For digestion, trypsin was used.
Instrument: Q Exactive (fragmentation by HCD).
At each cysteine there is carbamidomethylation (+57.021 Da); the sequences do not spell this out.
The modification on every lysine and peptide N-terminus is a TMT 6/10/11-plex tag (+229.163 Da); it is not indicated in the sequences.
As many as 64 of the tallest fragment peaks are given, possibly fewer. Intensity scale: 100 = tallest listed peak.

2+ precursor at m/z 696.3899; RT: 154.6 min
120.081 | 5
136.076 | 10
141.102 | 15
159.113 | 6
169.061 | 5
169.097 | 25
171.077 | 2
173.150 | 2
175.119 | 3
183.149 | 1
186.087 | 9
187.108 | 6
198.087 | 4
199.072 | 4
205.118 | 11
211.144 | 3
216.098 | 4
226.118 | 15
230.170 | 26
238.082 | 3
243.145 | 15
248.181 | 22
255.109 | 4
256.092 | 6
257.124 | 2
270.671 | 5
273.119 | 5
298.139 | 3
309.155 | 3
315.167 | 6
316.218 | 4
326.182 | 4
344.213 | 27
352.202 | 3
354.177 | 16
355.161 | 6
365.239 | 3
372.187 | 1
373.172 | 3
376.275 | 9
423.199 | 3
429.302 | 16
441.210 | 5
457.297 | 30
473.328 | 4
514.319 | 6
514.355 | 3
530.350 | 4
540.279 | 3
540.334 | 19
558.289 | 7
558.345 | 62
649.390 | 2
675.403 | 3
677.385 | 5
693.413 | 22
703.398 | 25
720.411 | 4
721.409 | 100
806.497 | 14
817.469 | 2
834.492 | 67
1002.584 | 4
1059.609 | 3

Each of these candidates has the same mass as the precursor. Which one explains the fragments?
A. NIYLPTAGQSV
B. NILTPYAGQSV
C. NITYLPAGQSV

Candidate C.

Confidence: secure, 99%
Labelled peaks:
136.076 → imm(Y)
141.102 → PA-CO internal
169.097 → PA internal
183.149 → LP-CO internal
186.087 → GQ internal
187.108 → y_2-H2O
198.087 → QS-H2O internal
205.118 → y_2
211.144 → LP internal
216.098 → QS internal
226.118 → PAG internal
230.170 → intact tag
255.109 → GQS-H2O internal
257.124 → AGQ internal
273.119 → GQS internal
315.167 → y_3-H2O
316.218 → a_1
344.213 → b_1
354.177 → PAGQ internal
372.187 → y_4-H2O
373.172 → y_4-NH3
429.302 → a_2
441.210 → PAGQS internal
457.297 → b_2
530.350 → a_3
540.279 → y_6-H2O
540.334 → b_3-H2O
558.289 → y_6
558.345 → b_3
693.413 → a_4
703.398 → b_4-H2O
721.409 → b_4
806.497 → a_5
817.469 → b_5-NH3
834.492 → b_5
1002.584 → b_7
1059.609 → b_8